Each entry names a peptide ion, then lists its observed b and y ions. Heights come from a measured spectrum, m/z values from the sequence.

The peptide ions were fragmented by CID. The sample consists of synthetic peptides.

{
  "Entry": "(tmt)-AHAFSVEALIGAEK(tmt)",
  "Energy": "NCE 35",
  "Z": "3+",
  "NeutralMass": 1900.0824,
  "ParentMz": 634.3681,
  "Mz": [373.734,376.276,421.740,430.276,486.261,505.318,521.780,576.355,578.322,579.850,656.372,663.374,698.893,746.461,763.414,842.472,859.545,1042.552,1155.636],
  "rel": [3,42,1,1,9,40,81,30,100,2,2,90,60,13,76,2,2,2,3],
  "ann": ["y5^2+","y1","b6^2+","y6^2+","b7^2+","y2","b8^2+","y3","b9^2+","y9^2+","b4","b11^2+","b12^2+","y5","b13^2+","b6","y6","b8","b9"]
}

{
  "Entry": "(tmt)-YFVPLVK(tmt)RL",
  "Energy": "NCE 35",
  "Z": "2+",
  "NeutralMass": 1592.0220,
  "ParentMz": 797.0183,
  "Mz": [393.234,477.837,527.371,540.302,600.905,639.370,645.461,653.420,731.471,736.423,744.529,849.507,857.613,948.576,954.666,1053.735,1200.803,1305.833],
  "rel": [28,5,3,57,15,62,4,8,78,3,4,4,2,3,100,25,32,3],
  "ann": ["b1","y6^2+","y7^2+","b2","y8^2+","b3","y3","b7^2+","b8^2+","b4","y4","b5","y5","b6","y6","y7","y8","b7"]
}

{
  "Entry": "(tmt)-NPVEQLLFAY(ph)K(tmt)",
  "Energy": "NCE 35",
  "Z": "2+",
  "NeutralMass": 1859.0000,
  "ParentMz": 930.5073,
  "Mz": [344.213,376.276,441.266,540.334,596.322,619.305,669.377,690.343,710.378,758.904,797.435,837.411,910.520,950.495,1023.604,1063.579,1170.672,1191.638,1241.709,1320.680,1419.749,1484.739,1516.801],
  "rel": [45,71,10,30,1,33,47,55,1,6,50,100,93,58,70,35,39,4,31,12,9,37,60],
  "ann": ["b1","y1","b2","b3","y7^2+","y2","b4","y3","y9^2+","y10^2+","b5","y4","b6","y5","b7","y6","b8","y7","b9","y8","y9","b10","y10"]
}

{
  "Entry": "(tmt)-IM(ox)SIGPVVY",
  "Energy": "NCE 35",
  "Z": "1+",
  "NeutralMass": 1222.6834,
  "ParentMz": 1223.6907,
  "Mz": [343.254,477.271,490.290,534.292,577.322,647.376,690.406,747.427,844.480,881.444,943.548,1042.617],
  "rel": [2,1,8,1,16,2,45,29,2,4,41,100],
  "ann": ["b1","y4","b2","y5","b3","y6","b4","b5","b6","y8","b7","b8"]
}

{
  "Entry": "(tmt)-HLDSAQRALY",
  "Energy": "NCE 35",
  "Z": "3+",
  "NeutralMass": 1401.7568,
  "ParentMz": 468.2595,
  "Mz": [182.081,240.660,295.165,298.174,325.685,341.690,361.203,366.202,367.229,377.208,404.719,441.238,462.233,480.313,519.288,522.303,554.807,595.340,611.349,650.362,682.372,721.399,753.409,808.431,923.458],
  "rel": [15,1,4,31,1,12,2,1,13,9,2,3,24,2,4,5,28,5,100,15,2,4,1,12,2],
  "ann": ["y1","b2^2+","y2","b3^2+","y5^2+","b4^2+","y6^2+","y3","b1","b5^2+","y7^2+","b6^2+","y8^2+","b2","b7^2+","y4","b8^2+","b3","b9^2+","y5","b4","y6","b5","y7","y8"]
}

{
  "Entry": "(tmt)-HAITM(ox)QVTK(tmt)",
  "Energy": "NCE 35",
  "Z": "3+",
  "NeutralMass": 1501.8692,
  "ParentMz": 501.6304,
  "Mz": [239.165,276.179,326.703,352.729,367.229,376.276,400.220,426.247,438.266,464.250,476.770,477.323,513.784,533.312,551.350,564.308,576.392,652.398,704.450,799.433,927.492],
  "rel": [1,2,2,3,2,17,15,7,3,71,13,100,63,2,19,11,19,10,9,7,1],
  "ann": ["y2^2+","b3^2+","b4^2+","y4^2+","b1","y1","b5^2+","y5^2+","b2","b6^2+","y6^2+","y2","b7^2+","y7^2+","b3","b8^2+","y3","b4","y4","b5","b6"]
}

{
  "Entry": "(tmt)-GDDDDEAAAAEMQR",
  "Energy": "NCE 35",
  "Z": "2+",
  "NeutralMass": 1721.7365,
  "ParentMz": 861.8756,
  "Mz": [402.219,434.218,517.246,546.243,563.261,603.756,632.273,634.298,705.335,747.299,776.372,847.409,876.342,947.379,976.452,1018.416,1089.453,1091.479,1160.490,1206.505,1289.533,1321.532,1420.574,1436.559,1548.632],
  "rel": [33,23,67,5,12,7,77,14,16,100,14,33,28,19,93,26,23,67,23,67,35,30,7,5,33],
  "ann": ["b2","y3","b3","y10^2+","y4","y11^2+","b4","y5","y6","b5","y7","y8","b6","b7","y9","b8","b9","y10","b10","y11","b11","y12","b12","y13","b13"]
}

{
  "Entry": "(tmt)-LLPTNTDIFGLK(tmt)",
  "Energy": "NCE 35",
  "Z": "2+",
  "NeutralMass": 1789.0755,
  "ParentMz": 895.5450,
  "Mz": [343.254,376.276,456.338,489.360,546.381,654.439,667.880,693.450,724.422,768.482,806.534,869.529,921.561,984.556,1022.608,1097.640,1136.651,1237.699,1244.709,1301.730,1334.752,1414.814,1447.836],
  "rel": [29,9,46,3,15,3,2,17,7,5,34,3,6,29,5,8,4,4,10,4,100,10,17],
  "ann": ["b1","y1","b2","y2","y3","b4","y10^2+","y4","y11^2+","b5","y5","b6","y6","b7","y7","b8","y8","y9","b9","b10","y10","b11","y11"]
}

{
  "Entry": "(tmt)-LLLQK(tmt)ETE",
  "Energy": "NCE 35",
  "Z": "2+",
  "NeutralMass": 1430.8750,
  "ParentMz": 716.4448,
  "Mz": [343.254,456.338,488.779,527.873,569.422,592.394,642.918,697.481,735.409,863.467,976.551,1054.739,1089.635,1183.781],
  "rel": [42,47,4,42,45,100,84,26,25,35,56,2,58,3],
  "ann": ["b1","b2","y6^2+","b5^2+","b3","b6^2+","b7^2+","b4","y4","y5","y6","b5","y7","b6"]
}

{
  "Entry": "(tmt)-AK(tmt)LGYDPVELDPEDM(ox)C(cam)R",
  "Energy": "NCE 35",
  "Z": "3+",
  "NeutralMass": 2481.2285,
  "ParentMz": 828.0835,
  "Mz": [414.789,482.185,496.321,553.834,597.212,602.361,651.895,716.416,772.958,830.472,938.334,943.519,991.634,1001.033,1051.418,1106.661,1180.461,1376.582],
  "rel": [1,4,3,100,2,2,5,6,4,2,2,1,1,5,2,5,1,11],
  "ann": ["b4^2+","y3","b5^2+","b6^2+","y4","b7^2+","b8^2+","b9^2+","b10^2+","b11^2+","y7","b13^2+","b5","b14^2+","y8","b6","y9","y11"]
}

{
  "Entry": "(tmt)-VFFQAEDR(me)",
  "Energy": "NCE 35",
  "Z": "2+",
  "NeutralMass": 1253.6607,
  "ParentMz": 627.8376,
  "Mz": [189.135,304.162,329.239,433.204,476.307,504.241,751.434,779.368,822.471,926.437,951.514,1066.541],
  "rel": [19,25,22,3,27,7,23,26,19,75,54,100],
  "ann": ["y1","y2","b1","y3","b2","y4","b4","y6","b5","y7","b6","b7"]
}

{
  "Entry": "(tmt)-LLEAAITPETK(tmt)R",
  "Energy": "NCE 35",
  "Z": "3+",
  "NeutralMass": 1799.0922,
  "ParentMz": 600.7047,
  "Mz": [175.119,266.692,317.216,343.254,430.264,456.338,480.787,532.377,537.329,572.848,585.381,608.367,633.424,656.418,672.888,727.455,729.430,762.467,813.498,840.539,859.520,941.587,960.568,1073.652,1144.689,1167.682,1215.726],
  "rel": [4,2,30,30,39,17,20,2,13,11,46,41,7,39,46,89,100,2,59,37,57,26,22,7,4,6,4],
  "ann": ["y1","y2^2+","y3^2+","b1","y5^2+","b2","y6^2+","y2","y7^2+","y8^2+","b3","y9^2+","y3","b4","y10^2+","b5","y11^2+","y4","b11^2+","b6","y5","b7","y6","y7","y8","b9","y9"]
}

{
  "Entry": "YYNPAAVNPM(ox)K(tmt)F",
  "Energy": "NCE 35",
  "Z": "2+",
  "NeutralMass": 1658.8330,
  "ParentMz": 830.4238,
  "Mz": [327.134,441.177,523.344,538.230,609.267,610.339,667.360,670.380,680.304,747.884,748.892,767.432,779.372,881.475,893.415,980.544,1051.581,1122.618,1137.503,1219.671,1333.714],
  "rel": [2,5,4,1,6,63,23,3,13,26,12,60,41,100,15,32,15,3,1,21,1],
  "ann": ["b2","b3","y2","b4","b5","y9^2+","y10^2+","y3","b6","b11^2+","y11^2+","y4","b7","y5","b8","y6","y7","y8","b10","y9","y10"]
}

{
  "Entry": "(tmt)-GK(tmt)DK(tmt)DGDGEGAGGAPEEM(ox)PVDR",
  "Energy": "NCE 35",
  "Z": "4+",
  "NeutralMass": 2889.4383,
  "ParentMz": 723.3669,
  "Mz": [380.242,411.259,468.608,486.267,494.724,530.242,530.629,549.637,573.316,592.323,611.330,616.384,622.782,633.302,635.009,667.360,702.409,710.374,711.330,744.325,753.388,762.345,795.441,801.839,859.470,887.863,891.388,906.116,916.491,952.010,988.440,1065.057,1066.492,1173.521,1487.643],
  "rel": [2,11,29,6,32,2,1,1,6,5,24,5,1,3,100,2,14,4,1,1,7,4,3,4,3,4,2,3,4,41,22,2,1,1,1],
  "ann": ["b3^2+","b5^3+","b7^3+","y4","y8^2+","y9^2+","b9^3+","b10^3+","b11^3+","b12^3+","b13^3+","b5^2+","y12^2+","y5","b14^3+","b15^3+","b7^2+","b16^3+","y19^3+","y15^2+","b17^3+","y6","b9^2+","y16^2+","b11^2+","y18^2+","y7","b21^3+","b13^2+","b14^2+","y8","b16^2+","y19^2+","y11","y15"]
}